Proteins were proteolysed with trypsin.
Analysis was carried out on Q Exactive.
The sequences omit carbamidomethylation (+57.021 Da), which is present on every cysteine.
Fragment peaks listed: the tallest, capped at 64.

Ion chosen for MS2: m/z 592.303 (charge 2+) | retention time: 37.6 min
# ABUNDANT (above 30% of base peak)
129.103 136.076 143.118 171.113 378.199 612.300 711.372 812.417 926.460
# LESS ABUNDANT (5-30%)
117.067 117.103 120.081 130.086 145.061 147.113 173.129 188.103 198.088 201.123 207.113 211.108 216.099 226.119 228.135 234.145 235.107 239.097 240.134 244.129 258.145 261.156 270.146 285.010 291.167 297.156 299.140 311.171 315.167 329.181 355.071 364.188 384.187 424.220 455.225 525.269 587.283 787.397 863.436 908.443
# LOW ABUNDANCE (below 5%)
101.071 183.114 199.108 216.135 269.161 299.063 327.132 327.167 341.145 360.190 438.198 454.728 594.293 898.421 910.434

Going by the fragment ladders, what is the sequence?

The precursor appears at m/z 592.303 with charge 2+; its neutral mass is 1182.591 Da.

y ions: C-terminus first, starting mass water plus a proton (19.018):
y1 147.113: +128.095 = K
y2 234.145: +87.032 = S
y3 291.167: +57.022 = G
y4 378.199: +87.032 = S
y5 525.269: +147.070 = F
y6 612.300: +87.031 = S
y7 711.372: +99.072 = V
y8 812.417: +101.045 = T
y9 926.460: +114.043 = N
Gap between the last y ion and the whole peptide (MH+): 257.14 = a gap (could be E + K, or R + T, in either order)

From the N-terminus, the b series, with one proton (1.007) as its origin:
b2 145.061: +144.054 = a gap (could be G + S, in either order)
b3 258.145: +113.084 = L/I

These steps get as far as (144.054 Da)LNTVSFSGSK, leaving the gaps open. Each L may be isoleucine.

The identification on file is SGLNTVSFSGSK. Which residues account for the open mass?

144.054 = SG (calculated 144.053)
Total: 1182.588 Da calculated, 1182.591 Da from the precursor.

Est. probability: 0.99
Peak annotations: 147.113 y1+ | 234.145 y2+ | 291.167 y3+ | 378.199 y4+ | 525.269 y5+ | 612.300 y6+ | 711.372 y7+ | 812.417 y8+ | 926.460 y9+ | 145.061 b2+ | 258.145 b3+ | 129.103 y1-H2O+ | 130.086 y1-NH3+ | 216.135 y2-H2O+ | 360.190 y4-H2O+ | 594.293 y6-H2O+ | 908.443 y9-H2O+ | 454.728 y9-H2O++ | 240.134 b3-H2O+ | 455.225 b5-H2O+ | 117.067 a2+ | 143.118 int GL-CO | 171.113 int GL | 173.129 int TV-CO | 183.114 int TV-H2O | 188.103 int NT-CO | 198.088 int NT-H2O | 201.123 int TV | 207.113 int SF-CO | 216.099 int NT | 228.135 int LN | 235.107 int SF | 297.156 int NTV-H2O | 311.171 int LNT-H2O | 315.167 int NTV | 329.181 int LNT | 120.081 F immonium